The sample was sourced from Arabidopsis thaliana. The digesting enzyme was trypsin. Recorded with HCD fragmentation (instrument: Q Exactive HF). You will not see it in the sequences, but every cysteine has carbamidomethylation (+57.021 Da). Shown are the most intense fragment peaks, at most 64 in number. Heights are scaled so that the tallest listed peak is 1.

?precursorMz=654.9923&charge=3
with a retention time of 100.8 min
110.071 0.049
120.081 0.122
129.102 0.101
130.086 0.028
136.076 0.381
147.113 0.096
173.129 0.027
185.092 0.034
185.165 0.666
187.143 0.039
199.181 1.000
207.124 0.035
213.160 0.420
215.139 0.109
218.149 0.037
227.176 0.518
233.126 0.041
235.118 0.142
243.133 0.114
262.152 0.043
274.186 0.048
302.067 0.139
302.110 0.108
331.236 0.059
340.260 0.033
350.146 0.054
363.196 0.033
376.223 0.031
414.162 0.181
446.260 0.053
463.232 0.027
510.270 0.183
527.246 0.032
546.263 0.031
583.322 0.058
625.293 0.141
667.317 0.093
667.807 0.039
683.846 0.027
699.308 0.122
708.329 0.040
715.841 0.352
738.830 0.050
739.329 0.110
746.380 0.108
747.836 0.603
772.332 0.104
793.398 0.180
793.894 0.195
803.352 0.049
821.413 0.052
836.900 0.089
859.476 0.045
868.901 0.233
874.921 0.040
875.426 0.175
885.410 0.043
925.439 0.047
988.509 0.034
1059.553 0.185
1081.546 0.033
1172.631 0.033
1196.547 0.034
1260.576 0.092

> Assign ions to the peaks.
y2 = 262.152, y3 = 363.196, y4 = 510.270, y5 = 625.293, y6 = 772.332, y7 = 885.410, y10 = 1260.576, y11^2 = 699.308, y12^2 = 747.836, y14^2 = 868.901, y15^2 = 925.439, b2 = 227.176, b3 = 340.260, y6-64 = 708.329, y7-64 = 821.413, y11-64^2 = 667.317, y12-64^2 = 715.841, y12-18^2 = 738.830, y12-17^2 = 739.329, y13-18^2 = 803.352, y14-64^2 = 836.900, a2 = 199.181, int(PH-28) = 207.124, int(LE-28) = 215.139, int(PH) = 235.118, int(LE) = 243.133, int(PHD) = 350.146, int(PHDL) = 463.232, imm. H = 110.071, imm. F = 120.081

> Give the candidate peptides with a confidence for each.
LLLEPHDLM[Oxidation]LM[Oxidation]DFTSR
P(correct): 0.99
Likely also present: VIYPSNDIAEIYHDLAK/3 at m/z 654.34, with y1 = 147.113, b2 = 213.160, y2 = 218.149, y3 = 331.236, b3 = 376.223, y4 = 446.260, y5 = 583.322, y6 = 746.380, y8 = 988.509, y10 = 1172.631